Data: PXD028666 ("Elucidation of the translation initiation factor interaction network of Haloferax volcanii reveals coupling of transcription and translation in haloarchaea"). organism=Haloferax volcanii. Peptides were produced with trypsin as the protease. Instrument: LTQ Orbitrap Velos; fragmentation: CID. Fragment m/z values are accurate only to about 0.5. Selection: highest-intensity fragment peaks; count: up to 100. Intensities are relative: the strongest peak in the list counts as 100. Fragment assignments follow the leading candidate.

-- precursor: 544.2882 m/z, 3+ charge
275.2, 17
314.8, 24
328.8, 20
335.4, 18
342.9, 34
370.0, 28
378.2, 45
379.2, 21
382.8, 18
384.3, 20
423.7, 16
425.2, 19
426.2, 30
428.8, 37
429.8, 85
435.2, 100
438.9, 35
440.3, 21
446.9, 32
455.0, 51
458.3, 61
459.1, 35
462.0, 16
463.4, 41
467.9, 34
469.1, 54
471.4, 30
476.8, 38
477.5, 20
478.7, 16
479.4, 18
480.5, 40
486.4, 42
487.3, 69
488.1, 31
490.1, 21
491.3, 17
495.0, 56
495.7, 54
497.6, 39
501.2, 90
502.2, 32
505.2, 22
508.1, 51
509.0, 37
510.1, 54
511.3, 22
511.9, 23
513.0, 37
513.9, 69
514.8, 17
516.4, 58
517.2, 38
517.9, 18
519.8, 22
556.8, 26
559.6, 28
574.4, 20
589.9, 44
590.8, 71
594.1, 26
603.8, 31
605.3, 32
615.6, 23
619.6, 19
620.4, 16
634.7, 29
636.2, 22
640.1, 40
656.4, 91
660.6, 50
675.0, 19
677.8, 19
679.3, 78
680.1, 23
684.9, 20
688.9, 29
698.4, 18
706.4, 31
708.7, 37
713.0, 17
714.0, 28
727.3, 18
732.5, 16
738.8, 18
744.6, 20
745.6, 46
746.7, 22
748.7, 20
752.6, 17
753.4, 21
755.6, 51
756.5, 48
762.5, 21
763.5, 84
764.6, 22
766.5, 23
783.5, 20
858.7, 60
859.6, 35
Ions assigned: 435.2: b_9++; 656.4: b_7; 763.5: y_9; 679.3: b_15++; 513.9: b_11++; 755.6: b_8; 463.4: b_10++; 438.9: y_10++; 605.3: y_7; 706.4: y_8; 764.6: y_9 M+1; 328.8: b_7++; 275.2: y_3
Ranked matches:
- RNGGDGVVLGTGSVSGAK | 0.90
Modifications: none
Elemental formula: C66H115N23O25
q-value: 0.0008
Source protein: Cobalt-precorrin 5A hydrolase (cbiG, A0A8T5CAB2)
Taxon: Haloferax volcanii
Stretches of unproven order: R1-V7, G12-S15, G16-K18